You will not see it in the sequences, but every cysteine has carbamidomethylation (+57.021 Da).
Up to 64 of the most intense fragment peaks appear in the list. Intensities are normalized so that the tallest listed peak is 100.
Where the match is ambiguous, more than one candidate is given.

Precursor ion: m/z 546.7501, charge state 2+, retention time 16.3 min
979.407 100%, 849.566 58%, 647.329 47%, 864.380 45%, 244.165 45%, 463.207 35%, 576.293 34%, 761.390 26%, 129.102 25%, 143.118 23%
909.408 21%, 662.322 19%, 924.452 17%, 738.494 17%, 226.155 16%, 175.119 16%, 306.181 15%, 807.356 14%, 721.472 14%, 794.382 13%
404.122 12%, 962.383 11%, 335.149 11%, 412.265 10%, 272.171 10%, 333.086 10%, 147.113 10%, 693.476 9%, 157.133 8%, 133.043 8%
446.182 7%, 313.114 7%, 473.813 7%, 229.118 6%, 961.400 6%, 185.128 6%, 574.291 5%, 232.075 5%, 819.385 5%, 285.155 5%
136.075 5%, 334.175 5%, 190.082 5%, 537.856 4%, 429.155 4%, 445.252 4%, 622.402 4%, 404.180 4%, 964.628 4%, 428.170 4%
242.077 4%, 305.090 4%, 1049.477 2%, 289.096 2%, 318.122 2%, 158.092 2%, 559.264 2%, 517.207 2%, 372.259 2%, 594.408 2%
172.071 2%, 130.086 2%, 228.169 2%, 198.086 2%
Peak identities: 133.043 Imm-C(cam) | 157.133 internal AI-CO | 158.092 y1-NH3 | 175.119 y1 | 185.128 internal AI | 229.118 b2 | 232.075 internal CA | 289.096 internal QC | 318.122 y2-NH3 | 333.086 internal N(deam)GC | 335.149 y2 | 404.122 internal N(deam)GCA | 404.180 y6++ | 446.182 y3-NH3 | 463.207 y3 | 517.207 b5 | 559.264 y4-NH3 | 576.293 y4 | 647.329 y5 | 807.356 y6 | 864.380 y7 | 962.383 y8-NH3 | 979.407 y8
Suggested sequence: IN(deam)GCAIQCR, probability 99%
Chemical formula: C42H73N15O15S2
Mass error: +0.4 ppm
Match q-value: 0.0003
Source protein: Pyruvate carboxylase, mitochondrial (PC, P11498)
Residues: 369-377
Species: Homo sapiens
Neutral mass: 1091.486 Da

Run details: Biological source: Homo sapiens. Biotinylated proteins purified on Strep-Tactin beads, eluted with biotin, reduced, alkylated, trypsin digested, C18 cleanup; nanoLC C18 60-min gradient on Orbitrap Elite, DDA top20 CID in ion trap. Experimental condition: strain: Flp-In 293 T-REx; material: cells; genotype: BirA*-GR3KR SUMOylation-deficient glucocorticoid receptor (K277,293,703R), tetracycline-inducible; treatment: vehicle (ethanol); time: 6 h; extract: Strep-Tactin biotin pull-down. The sample was digested using trypsin. Spectra from LTQ Orbitrap Elite, fragmentation method HCD.